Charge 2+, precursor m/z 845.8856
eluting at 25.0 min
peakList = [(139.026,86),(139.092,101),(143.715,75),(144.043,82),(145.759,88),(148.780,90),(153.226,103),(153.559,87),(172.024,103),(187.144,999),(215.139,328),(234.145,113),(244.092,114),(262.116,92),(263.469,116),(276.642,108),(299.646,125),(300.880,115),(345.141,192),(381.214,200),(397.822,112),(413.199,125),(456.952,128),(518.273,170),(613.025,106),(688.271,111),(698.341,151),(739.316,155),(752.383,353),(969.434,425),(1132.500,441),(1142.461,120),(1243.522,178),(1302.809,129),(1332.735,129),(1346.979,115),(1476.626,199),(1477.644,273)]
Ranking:
- TITDQYGC[+57.0215]PHHFSK (confidence 0.99)
Mods: carbamidomethylation on C8 | Elemental formula: C74H107N21O23S | Monoisotopic mass: 1689.7569 Da | Error: -0.2 ppm | Intensity explained: 57% | Bonds covered: 7 of 13 | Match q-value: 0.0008 | Protein match: Two component regulator three Y domain protein (Fjoh_0602, A5FMD2) | Species: Flavobacterium johnsoniae | Cleavage: one end was not made by the enzyme | Residues whose order the peaks leave open: T1-I2, T3-Q5, G7-C8, P9-H10, S13-K14
Ion assignments:
187.14  a2
1132.50  y9
969.43  y8
752.38  y6
215.14  b2
381.21  y3
1476.63  y12
345.14  int(TDQ)
1243.52  y10-NH3
518.27  y4
413.20  b4-H2O
244.09  int(DQ)
234.15  y2

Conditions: Sample species: Flavobacterium johnsoniae UW101. Cleavage enzyme: trypsin. The peptides were measured on Orbitrap Fusion Lumos.